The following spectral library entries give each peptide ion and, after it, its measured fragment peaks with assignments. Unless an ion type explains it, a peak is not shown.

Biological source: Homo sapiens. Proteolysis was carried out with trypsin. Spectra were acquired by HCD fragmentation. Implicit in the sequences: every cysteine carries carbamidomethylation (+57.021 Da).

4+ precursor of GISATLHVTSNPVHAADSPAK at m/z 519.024
143.118 [100] [a2] 147.113 [16] [y1] 171.113 [19] [b2]
209.104 [6] [int. HA] 237.135 [10] [int. HV] 242.114 [9] [int. SAT-H2O]
260.125 [9] [int. SAT] 315.203 [12] [y3] 352.198 [6] [int. TLH]
398.700 [24] [y8^2] 402.236 [26] [y4] 496.763 [6] [y10^2]
510.927 [10] [y15^3] 517.268 [4] [y5] 588.297 [25] [y6]
605.980 [6] [y18^3] 634.996 [31] [y19^3] 647.822 [13] [y13^2]
659.338 [40] [y7] 697.360 [16] [y14^2] 765.889 [16] [y15^2]
796.396 [76] [y8] 895.455 [13] [y9] 992.512 [16] [y10]
1294.646 [8] [y13]
Reliability: 99%

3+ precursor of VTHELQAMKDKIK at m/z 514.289
101.071 [9] [immonium Q] 102.055 [5] [immonium E] 104.053 [15] [immonium M]
110.071 [61] [immonium H] 129.102 [100] [y1-H2O] 130.086 [30] [y1-NH3]
147.113 [37] [y1] 173.128 [37] [a2] 183.112 [4] [b2-H2O]
201.123 [20] [b2] 239.113 [27] [int. TH] 244.129 [7] [int. KD]
249.098 [6] [int. HE-H2O] 260.196 [11] [y2] 267.108 [22] [int. HE]
320.171 [7] [b3-H2O] 338.181 [9] [b3] 368.156 [7] [int. THE]
388.291 [11] [y3] 447.582 [37] [y11^3] 467.224 [10] [b4]
481.266 [22] [y12^3] 485.310 [8] [y4-H2O] 503.318 [13] [y4]
508.253 [5] [int. HELQ] 508.290 [8] [p-H2O^3] 529.311 [6] [y9-NH3^2]
537.820 [6] [y9^2] 580.308 [6] [b5] 593.336 [9] [y10-H2O^2]
602.341 [11] [y10^2] 602.842 [12] [y10^2 isotope] 631.412 [17] [y5]
661.866 [5] [y11-H2O^2] 662.367 [5] [y11-H2O^2 isotope] 670.870 [30] [y11^2]
708.369 [6] [b6] 721.395 [10] [y12^2] 721.895 [11] [y12^2 isotope]
762.451 [9] [y6] 779.404 [7] [b7] 833.489 [11] [y7]
1074.636 [6] [y9] 1203.676 [4] [y10]
Reliability: 99%

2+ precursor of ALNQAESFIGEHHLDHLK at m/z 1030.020
129.103 [14] [y1-H2O] 147.113 [12] [y1] 157.134 [16] [a2]
185.129 [16] [b2] 243.111 [40] [int. NQ] 251.151 [14] [int. HL]
260.196 [11] [y2] 299.173 [30] [b3] 366.181 [14] [int. HLD]
397.255 [62] [y3] 427.231 [31] [b4] 481.244 [12] [b5-NH3]
498.271 [14] [b5] 625.370 [30] [y5] 762.434 [37] [y6]
816.915 [15] [y14^2] 861.426 [14] [b8] 899.497 [100] [y7]
937.977 [36] [y16^2] 956.980 [18] [b17^2] 994.525 [15] [y17^2]
1013.514 [13] [b10-H2O] 1021.020 [63] [p-H2O^2] 1085.539 [85] [y9]
1160.585 [13] [b11] 1198.648 [49] [y10] 1345.713 [36] [y11]
1432.741 [61] [y12] 1561.788 [29] [y13] 1632.832 [28] [y14]
1662.822 [18] [b15]
Reliability: 99%

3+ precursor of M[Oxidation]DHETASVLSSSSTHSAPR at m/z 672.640
175.119 [41] [y1] 201.123 [9] [int. LS] 272.171 [11] [y2]
400.131 [12] [b3] 430.239 [43] [y4] 508.737 [10] [y10^2]
529.169 [12] [b4] 567.299 [36] [y5] 651.306 [33] [p-CH4SO^3]
668.344 [35] [y6] 701.245 [14] [b6] 755.380 [36] [y7]
770.272 [44] [b7-H2O] 788.287 [20] [b7] 842.410 [49] [y8]
869.348 [38] [b8-H2O] 887.355 [55] [b8] 929.448 [67] [y9]
998.452 [20] [y10-H2O] 1000.439 [15] [b9] 1016.483 [100] [y10]
1129.549 [31] [y11]
Reliability: 99%

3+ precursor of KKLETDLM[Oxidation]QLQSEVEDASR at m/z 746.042
101.071 [21] [immonium Q] 102.055 [12] [immonium E] 129.102 [79] [b2^2]
175.119 [24] [y1] 333.187 [25] [y3] 448.215 [16] [y4]
552.291 [26] [b9^2] 577.257 [31] [y5] 608.833 [15] [b10^2]
672.867 [12] [b11^2] 676.329 [33] [y6] 805.369 [20] [y7]
892.398 [100] [y8] 1003.435 [19] [y9-NH3] 1020.457 [51] [y9]
1103.572 [12] [b9] 1133.540 [16] [y10]
Reliability: 99%